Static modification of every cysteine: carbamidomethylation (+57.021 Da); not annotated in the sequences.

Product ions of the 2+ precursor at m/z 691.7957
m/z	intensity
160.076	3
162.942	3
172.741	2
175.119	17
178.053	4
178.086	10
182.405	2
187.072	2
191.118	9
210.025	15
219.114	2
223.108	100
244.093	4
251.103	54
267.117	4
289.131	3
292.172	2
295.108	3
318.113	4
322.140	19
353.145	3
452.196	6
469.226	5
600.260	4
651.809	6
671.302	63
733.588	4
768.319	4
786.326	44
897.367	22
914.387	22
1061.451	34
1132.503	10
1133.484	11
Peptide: SYAFQDAMYMR
Probability correct: 0.99
Calculated monoisotopic mass: 1381.5795 Da
Error: -1.9 ppm
Intensity explained: 86%
Observed mass: 1381.577 Da
Residues the ladder does not order: S1-Y2, F4-Q5, Y9-M10
Peak labels:
160.076	3	n/a
162.942	3	n/a
172.741	2	n/a
175.119	17	y1
178.053	4	n/a
178.086	10	n/a
182.405	2	n/a
187.072	2	int. DA
191.118	9	int. AF-CO
210.025	15	n/a
219.114	2	int. AF
223.108	100	a2
244.093	4	int. QD
251.103	54	b2
267.117	4	n/a
289.131	3	y2-NH3
292.172	2	n/a
295.108	3	n/a
318.113	4	int. DAM
322.140	19	b3
353.145	3	n/a
452.196	6	y3-NH3
469.226	5	y3
600.260	4	y4
651.809	6	n/a
671.302	63	y5
733.588	4	n/a
768.319	4	y6-H2O
786.326	44	y6
897.367	22	y7-NH3
914.387	22	b8
1061.451	34	y8
1132.503	10	y9
1133.484	11	n/a

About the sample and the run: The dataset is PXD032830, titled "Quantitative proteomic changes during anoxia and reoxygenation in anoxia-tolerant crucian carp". Sample details: organism: Carassius carassius. Peptides were produced with trypsin as the protease. The instrument was Q Exactive.